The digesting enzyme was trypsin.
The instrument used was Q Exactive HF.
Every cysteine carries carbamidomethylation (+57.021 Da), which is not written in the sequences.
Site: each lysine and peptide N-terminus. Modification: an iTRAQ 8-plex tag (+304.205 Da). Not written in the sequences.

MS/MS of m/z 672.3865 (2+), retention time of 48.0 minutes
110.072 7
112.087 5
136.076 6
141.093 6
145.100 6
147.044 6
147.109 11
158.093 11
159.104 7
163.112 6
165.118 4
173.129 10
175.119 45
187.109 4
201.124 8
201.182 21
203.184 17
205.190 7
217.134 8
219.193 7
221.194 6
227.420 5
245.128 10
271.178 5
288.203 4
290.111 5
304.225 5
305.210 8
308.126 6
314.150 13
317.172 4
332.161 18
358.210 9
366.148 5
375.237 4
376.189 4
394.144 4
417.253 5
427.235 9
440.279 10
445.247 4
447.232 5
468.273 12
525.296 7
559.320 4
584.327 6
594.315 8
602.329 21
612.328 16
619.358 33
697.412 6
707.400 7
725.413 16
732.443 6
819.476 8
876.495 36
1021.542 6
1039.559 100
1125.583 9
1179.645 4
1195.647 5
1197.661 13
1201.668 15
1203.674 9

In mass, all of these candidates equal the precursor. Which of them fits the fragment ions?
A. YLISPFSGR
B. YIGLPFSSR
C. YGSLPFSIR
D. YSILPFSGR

Select C (YGSLPFSIR).

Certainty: 0.99
Assigned peaks: 112.087 imm(R-NH3); 136.076 imm(Y); 158.093 y1-NH3; 175.119 y1; 271.178 y2-NH3; 288.203 y2; 314.150 int PFS-H2O; 332.161 int PFS; 358.210 y3-NH3; 375.237 y3; 440.279 a1; 445.247 int SLPF; 468.273 b1; 525.296 b2; 584.327 a3; 594.315 b3-H2O; 602.329 y5-NH3; 612.328 b3; 619.358 y5; 707.400 b4-H2O; 725.413 b4; 732.443 y6; 819.476 y7; 876.495 y8